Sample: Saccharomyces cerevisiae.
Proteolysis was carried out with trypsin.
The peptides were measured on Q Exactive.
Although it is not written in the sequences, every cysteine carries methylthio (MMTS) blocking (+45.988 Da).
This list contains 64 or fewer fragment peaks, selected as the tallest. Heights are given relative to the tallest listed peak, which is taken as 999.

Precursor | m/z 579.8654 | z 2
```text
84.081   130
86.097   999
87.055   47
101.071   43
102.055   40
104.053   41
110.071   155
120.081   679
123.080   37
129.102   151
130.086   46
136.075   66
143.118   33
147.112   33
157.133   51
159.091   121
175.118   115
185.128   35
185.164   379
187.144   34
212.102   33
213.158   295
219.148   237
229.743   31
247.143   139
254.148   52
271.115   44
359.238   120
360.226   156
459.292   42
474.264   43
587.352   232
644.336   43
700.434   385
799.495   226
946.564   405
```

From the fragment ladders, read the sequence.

A neutral mass of 1157.716 Da follows from the precursor at m/z 579.8654 with charge 2+.

y-ion ladder, read starting at the C-terminus, from H2O plus a proton (19.018):
y1 175.118: +156.100 = R
y3 359.238: +184.120 = possibly A + L/I
y4 474.264: +115.026 = D
y5 587.352: +113.088 = L/I
y6 700.434: +113.082 = L/I
y7 799.495: +99.061 = V
y8 946.564: +147.069 = F
Taking the last y ion from MH+ leaves 212.16 = possibly L/I + V

Starting from a proton (1.007), the b series reads from the N-terminus:
b2 213.158: +212.151 = possibly L/I + V
b3 360.226: +147.068 = F
b4 459.292: +99.066 = V

What the steps support is <212.151>FVLLD<184.120>R; they leave the rest open. L = Leu or Ile.

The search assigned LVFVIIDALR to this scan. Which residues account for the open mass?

212.151 = LV (calculated 212.152)
184.120 = AL (calculated 184.121)
Peptide mass: 1157.717 Da (calculated).

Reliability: confident, 99%
Assignments:
mz,ion
86.097,imm. L/I
120.081,imm. F
157.133,int. AL-CO
175.118,y1
185.128,int. AL
185.164,a2
213.158,b2
219.148,int. VF-CO
247.143,int. VF
359.238,y3
360.226,b3
459.292,b4
474.264,y4
587.352,y5
700.434,y6
799.495,y7
946.564,y8